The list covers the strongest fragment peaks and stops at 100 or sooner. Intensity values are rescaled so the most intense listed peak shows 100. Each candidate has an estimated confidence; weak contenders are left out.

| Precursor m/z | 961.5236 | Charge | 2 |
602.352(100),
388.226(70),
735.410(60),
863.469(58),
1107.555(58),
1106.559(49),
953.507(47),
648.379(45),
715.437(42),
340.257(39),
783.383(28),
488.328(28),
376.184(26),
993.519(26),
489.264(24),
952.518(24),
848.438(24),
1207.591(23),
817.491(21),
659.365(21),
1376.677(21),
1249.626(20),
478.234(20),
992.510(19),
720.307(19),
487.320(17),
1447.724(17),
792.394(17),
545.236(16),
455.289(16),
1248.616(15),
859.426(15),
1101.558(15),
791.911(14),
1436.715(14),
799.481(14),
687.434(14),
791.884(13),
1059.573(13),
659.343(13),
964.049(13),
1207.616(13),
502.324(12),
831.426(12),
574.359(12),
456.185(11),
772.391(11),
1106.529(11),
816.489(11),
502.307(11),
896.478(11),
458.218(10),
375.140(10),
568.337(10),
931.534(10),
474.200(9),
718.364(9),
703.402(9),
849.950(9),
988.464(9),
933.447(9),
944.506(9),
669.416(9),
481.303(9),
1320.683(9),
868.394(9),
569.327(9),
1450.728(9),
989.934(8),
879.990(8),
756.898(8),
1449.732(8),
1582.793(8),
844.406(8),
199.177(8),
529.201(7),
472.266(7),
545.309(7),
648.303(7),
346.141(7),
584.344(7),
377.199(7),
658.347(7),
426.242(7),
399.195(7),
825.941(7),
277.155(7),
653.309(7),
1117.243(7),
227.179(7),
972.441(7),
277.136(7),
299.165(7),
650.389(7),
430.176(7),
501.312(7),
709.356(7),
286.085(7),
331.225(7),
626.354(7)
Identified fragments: {"a2": 199.177, "b2": 227.179, "b3": 340.257, "LFD internal": 376.184, "y3": 388.226, "b4": 487.320, "y4": 501.312, "a5": 574.359, "b5-H2O": 584.344, "b5": 602.352, "y5": 648.379, "y12-H2O++": 709.356, "b6": 715.437, "y12++": 718.364, "y6": 735.410, "y13-NH3++": 783.383, "y13++": 791.884, "b7": 816.489, "y14++": 848.438, "y7": 863.469, "y15-NH3++": 896.478, "p-H2O++": 952.518, "y8": 992.510, "b9": 1059.573, "y9": 1106.559, "y9 isotope": 1107.555, "y10": 1207.616, "y11": 1320.683, "y13": 1582.793}
Peptide candidates:
* LLLFDLTNEQSFLNVR (confidence 99%)
Modifications: none; Chemical formula: C88H140N22O26; Theoretical neutral mass: 1921.0309 Da; Error: +0.9 ppm; Protein: Ras-related protein Rab-27A (RAB27A, P51159); Protein positions: 96-111; Peptide ends: one end was not made by the enzyme; Residues whose order the peaks leave open: N14-R16

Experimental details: This sample is of Homo sapiens origin. The sample: material: esophagogastric junction tissue. The peptides result from digestion with trypsin. Instrument: autoflex.